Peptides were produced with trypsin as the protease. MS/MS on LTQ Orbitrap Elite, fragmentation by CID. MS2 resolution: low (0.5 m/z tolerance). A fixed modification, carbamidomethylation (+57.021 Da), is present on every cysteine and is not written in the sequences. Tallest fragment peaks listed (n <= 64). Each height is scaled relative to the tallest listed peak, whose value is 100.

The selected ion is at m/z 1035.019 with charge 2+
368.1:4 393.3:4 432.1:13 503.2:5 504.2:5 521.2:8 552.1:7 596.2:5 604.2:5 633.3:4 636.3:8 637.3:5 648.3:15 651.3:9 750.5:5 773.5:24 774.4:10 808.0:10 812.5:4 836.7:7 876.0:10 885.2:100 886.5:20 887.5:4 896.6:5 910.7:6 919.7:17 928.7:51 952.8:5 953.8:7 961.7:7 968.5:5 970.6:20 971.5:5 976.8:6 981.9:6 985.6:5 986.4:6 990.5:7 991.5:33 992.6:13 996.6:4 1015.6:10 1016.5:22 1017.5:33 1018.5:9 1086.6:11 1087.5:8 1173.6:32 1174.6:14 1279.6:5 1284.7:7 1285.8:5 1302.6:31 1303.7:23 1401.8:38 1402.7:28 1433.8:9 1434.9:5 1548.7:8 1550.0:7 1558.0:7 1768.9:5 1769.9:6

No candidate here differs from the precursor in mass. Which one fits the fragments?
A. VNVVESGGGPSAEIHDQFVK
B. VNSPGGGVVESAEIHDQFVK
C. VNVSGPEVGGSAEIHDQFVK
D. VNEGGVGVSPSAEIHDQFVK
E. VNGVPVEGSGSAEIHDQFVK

Answer: B, VNSPGGGVVESAEIHDQFVK.

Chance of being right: 0.99
Assigned peaks: 393.3 (y3), 521.2 (y4), 552.1 (b7-NH3), 636.3 (y5), 651.3 (b8-NH3), 750.5 (b9-NH3), 773.5 (y6), 774.4 (y6 13C), 808.0 (y15^2), 836.7 (y16^2), 876.0 (y17-H2O^2), 885.2 (y17^2), 886.5 (y7), 887.5 (y7 13C), 896.6 (b10), 919.7 (y18-H2O^2), 928.7 (y18^2), 985.6 (y19^2), 1015.6 (y8), 1086.6 (y9), 1087.5 (y9 13C), 1173.6 (y10), 1174.6 (y10 13C), 1279.6 (b14-NH3), 1284.7 (y11-H2O), 1285.8 (y11-H2O 13C), 1302.6 (y11), 1303.7 (y11 13C), 1401.8 (y12), 1402.7 (y12 13C), 1433.8 (b15), 1434.9 (b15 13C), 1548.7 (b16), 1768.9 (y17), 1769.9 (y17 13C)